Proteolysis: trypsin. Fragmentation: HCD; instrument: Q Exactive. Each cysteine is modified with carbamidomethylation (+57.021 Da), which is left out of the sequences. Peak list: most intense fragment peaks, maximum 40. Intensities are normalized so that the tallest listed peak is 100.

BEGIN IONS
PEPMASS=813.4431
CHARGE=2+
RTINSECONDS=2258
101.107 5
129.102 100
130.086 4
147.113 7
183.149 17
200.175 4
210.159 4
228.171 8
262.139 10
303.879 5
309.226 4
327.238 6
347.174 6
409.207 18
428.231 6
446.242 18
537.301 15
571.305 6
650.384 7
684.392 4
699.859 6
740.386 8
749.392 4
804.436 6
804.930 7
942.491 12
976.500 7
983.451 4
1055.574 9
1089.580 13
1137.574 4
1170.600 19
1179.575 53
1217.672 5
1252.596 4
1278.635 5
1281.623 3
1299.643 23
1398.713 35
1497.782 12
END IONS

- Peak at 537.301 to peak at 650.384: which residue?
  The gap comes to 113.083. The residue that fits is leucine or isoleucine (L/I), residue mass 113.084.

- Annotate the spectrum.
  129.102 is y1-H2O; 1398.713 is y11; 1299.643 is y10; 1170.600 is y9; 409.207 is y3; 537.301 is y4; 1089.580 is b9; 942.491 is y7; 1497.782 is y12; 262.139 is y2; 1055.574 is y8; 228.171 is b2; 740.386 is b12(2+); 147.113 is y1; 804.930 is prec-NH3(2+); 976.500 is b8; 650.384 is y5; 699.859 is y11(2+); 804.436 is prec-H2O(2+); 571.305 is b5; 327.238 is b3; 1217.672 is b10; 101.107 is a1; 210.159 is b2-H2O; 309.226 is b3-H2O; 200.175 is a2; 130.086 is y1-NH3; 749.392 is y12(2+); 684.392 is b6; 1281.623 is y10-H2O

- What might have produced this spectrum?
  1) KVVEDIEYLKFDK, 99%

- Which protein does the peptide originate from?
  NADH dehydrogenase [ubiquinone] 1 alpha subcomplex subunit 10, mitochondrial (NDUFA10, O95299), residues 268 to 280.

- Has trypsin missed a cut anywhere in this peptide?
  2, namely after K1 and K10.

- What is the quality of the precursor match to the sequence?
  The deviation from the calculated m/z of 813.4429 is +0.3 ppm.